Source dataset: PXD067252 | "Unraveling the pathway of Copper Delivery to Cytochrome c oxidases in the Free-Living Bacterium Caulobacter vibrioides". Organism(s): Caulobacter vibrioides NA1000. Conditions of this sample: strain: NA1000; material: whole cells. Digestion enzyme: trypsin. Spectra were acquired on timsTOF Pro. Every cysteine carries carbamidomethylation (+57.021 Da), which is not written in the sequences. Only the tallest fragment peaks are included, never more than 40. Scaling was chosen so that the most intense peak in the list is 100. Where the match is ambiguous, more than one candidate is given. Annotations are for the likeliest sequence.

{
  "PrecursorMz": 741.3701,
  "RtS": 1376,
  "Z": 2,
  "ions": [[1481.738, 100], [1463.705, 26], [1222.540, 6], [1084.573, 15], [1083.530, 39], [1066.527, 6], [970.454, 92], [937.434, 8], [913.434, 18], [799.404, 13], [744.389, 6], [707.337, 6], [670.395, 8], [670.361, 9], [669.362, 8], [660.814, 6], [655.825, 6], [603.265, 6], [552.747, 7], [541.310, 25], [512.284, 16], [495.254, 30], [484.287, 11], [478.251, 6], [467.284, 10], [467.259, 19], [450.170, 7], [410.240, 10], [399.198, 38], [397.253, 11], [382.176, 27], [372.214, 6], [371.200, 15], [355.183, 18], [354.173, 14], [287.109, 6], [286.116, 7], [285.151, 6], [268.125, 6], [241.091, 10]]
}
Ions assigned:
b_4+ 286.116
a_5+ 371.200
b_5-NH3+ 382.176
y_3+ 397.253
b_5+ 399.198
a_6+ 484.287
b_6-NH3+ 495.254
b_6+ 512.284
y_5+ 541.310
b_13-NH3++ 603.265
y_6+ 669.362
y_8+ 913.434
y_9+ 970.454
y_10-NH3+ 1066.527
y_10+ 1083.530
b_13+ 1222.540
prec+ 1481.738
Suggested sequence: GGGNLLGDEQSGHIK 99%
PTMs: none | Molecular formula: C61H100N20O23 | Matched intensity: 67% | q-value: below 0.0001 | Protein: Transcription-repair-coupling factor (mfd, A0A0H3C9F5) | Position in protein: 960-974 | Residues the ladder does not order: G1-N4, D8-E9, S11-G12, I14-K15